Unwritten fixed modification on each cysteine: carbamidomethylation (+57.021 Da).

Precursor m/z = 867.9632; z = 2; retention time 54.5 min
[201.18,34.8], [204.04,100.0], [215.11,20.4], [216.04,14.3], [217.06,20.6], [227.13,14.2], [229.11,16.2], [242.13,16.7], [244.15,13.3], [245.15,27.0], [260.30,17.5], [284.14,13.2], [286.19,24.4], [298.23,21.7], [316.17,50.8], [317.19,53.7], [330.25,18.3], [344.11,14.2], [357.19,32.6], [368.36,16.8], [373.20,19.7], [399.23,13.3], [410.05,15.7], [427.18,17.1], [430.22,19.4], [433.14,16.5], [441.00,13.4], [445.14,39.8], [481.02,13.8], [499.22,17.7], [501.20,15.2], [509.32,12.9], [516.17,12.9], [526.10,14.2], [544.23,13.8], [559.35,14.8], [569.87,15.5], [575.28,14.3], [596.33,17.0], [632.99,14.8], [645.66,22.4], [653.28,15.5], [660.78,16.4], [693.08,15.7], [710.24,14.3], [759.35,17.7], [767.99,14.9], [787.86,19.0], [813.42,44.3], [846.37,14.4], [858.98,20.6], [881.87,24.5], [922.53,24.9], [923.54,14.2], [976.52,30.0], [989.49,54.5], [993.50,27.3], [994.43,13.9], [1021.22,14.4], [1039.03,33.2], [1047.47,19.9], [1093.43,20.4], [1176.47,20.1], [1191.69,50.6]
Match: SLDEVK(but)AYAEELLGK (0.85); else another sequence or form (0.15)
Mods: butyrylation on K6 | Formula: C78H127N17O27 | Share of listed intensity explained: 47% | Cleavages seen: 12 of 14 | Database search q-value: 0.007 | Source protein: Succinate--CoA ligase [ADP-forming] subunit beta (sucC, P80886) | Protein positions: 65-79 | Precursor neutral mass: 1733.912 Da | Residues the ladder does not order: S1-L2, G14-K15
Peak identities:
- b2, 201.18
- y2, 204.04
- b3, 316.17
- y3, 317.19
- b4-H2O, 427.18
- y4, 430.22
- b4, 445.14
- a5, 516.17
- b5, 544.23
- y5, 559.35
- y10 2+, 596.33
- y7, 759.35
- y13 2+, 767.99
- b7, 813.42
- precursor-H2O 2+, 858.98
- y8, 922.53
- y8 isotope, 923.54
- b8, 976.52
- y9, 993.50
- y9 isotope, 994.43
- b9, 1047.47
- b10, 1176.47
- y10, 1191.69

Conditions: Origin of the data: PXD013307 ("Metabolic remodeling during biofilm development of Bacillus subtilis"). The sample comes from Bacillus subtilis subsp. subtilis NCIB 3610 = ATCC 6051 = DSM 10. Conditions of this sample: strain: NCIB 3610; material: pellicle biofilm cells; time: 32 h. The proteins underwent trypsin digestion. Fragmentation = HCD. Fragments were measured at unit resolution, so match them within 0.5 m/z.